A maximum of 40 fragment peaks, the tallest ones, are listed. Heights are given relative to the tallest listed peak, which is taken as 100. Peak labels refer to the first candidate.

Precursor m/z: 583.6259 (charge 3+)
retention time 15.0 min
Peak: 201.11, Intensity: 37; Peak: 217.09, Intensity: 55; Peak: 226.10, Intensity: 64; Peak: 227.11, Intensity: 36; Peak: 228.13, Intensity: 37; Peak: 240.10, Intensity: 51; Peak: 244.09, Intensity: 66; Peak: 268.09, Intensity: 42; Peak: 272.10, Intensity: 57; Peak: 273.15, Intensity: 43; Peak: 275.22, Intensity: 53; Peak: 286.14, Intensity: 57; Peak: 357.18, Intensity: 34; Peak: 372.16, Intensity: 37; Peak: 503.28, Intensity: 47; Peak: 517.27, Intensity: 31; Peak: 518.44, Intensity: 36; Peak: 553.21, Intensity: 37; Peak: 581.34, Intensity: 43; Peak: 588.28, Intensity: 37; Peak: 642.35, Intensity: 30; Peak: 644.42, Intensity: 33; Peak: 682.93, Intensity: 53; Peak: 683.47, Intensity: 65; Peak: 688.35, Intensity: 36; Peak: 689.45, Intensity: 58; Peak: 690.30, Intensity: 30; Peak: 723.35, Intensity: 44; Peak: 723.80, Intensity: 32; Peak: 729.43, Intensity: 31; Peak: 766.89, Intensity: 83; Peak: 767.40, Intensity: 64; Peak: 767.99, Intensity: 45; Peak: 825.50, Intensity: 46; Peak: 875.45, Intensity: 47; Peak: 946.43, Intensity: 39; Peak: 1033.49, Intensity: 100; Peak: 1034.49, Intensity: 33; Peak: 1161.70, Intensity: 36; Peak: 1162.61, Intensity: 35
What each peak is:
b(2)	217.09
y(2)	275.22
b(3)-H2O	286.14
b(4)-H2O	357.18
y(4)	503.28
y(10)++	517.27
y(11)++	581.34
b(6)	588.28
y(6)	689.45
y(6) isotope	690.30
y(14)++	723.35
y(15)++	766.89
y(8)	875.45
y(9)	946.43
y(10)	1033.49
y(10) isotope	1034.49
y(11)	1161.70
Interpretation: DTSANVKSAGEGEVEKK, secure
Modifications: none | Precursor error: -1.7 ppm | Intensity explained: 45% | Bond coverage: 9 of 16 | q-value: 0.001 | Protein match: Spliceosome-associated protein CWC27 homolog (CWC27, Q6UX04) | Protein positions: 292-308 | Species: Homo sapiens

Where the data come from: The sample was taken from Homo sapiens. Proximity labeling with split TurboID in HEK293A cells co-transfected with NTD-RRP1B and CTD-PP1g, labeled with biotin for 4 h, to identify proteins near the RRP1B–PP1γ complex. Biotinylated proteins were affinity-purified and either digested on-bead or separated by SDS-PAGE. Sample details: strain: HEK293A; material: cells; genotype: co-transfected NTD-RRP1B and CTD-PP1g split TurboID; treatment: biotin labeling; time: 4 h biotin labeling; extract: streptavidin affinity purification, on-bead digestion. The digest was prepared with trypsin. Which instrument and fragmentation? LTQ Orbitrap and HCD. Low-resolution MS/MS; allow 0.5 m/z on fragment masses.